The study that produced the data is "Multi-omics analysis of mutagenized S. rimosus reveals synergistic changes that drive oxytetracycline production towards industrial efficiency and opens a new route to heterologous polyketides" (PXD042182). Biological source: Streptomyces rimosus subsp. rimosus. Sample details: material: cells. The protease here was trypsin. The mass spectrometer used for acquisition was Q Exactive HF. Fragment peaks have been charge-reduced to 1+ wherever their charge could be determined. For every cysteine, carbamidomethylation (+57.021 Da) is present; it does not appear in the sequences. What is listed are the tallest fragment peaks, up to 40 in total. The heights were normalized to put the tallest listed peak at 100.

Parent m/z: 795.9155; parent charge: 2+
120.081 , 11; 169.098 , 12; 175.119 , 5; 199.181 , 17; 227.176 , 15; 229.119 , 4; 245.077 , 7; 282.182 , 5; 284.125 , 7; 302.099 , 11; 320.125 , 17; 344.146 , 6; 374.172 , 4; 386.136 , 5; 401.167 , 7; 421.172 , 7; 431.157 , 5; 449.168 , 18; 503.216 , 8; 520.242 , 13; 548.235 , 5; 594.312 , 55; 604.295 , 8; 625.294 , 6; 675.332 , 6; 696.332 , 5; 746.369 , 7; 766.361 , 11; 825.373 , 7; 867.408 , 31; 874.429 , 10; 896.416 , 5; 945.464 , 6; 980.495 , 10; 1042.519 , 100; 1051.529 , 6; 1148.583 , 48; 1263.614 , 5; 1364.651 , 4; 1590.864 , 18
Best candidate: LLTDPAITGDPANHR, 0.99
Mods: none; Intensity explained: 41%; Protein match: Multidrug resistance protein 3 (bmr1, A0ABY3YSV2); Position in protein: 457-471; Observed mass: 1589.816 Da
Explained peaks:
175.12 y1
594.31 y5
766.36 y7
867.41 y8
980.50 y9
1051.53 y10
1148.58 y11
1263.61 y12
1364.65 y13
227.18 b2
199.18 a2
282.18 internal PAI
284.13 internal DPA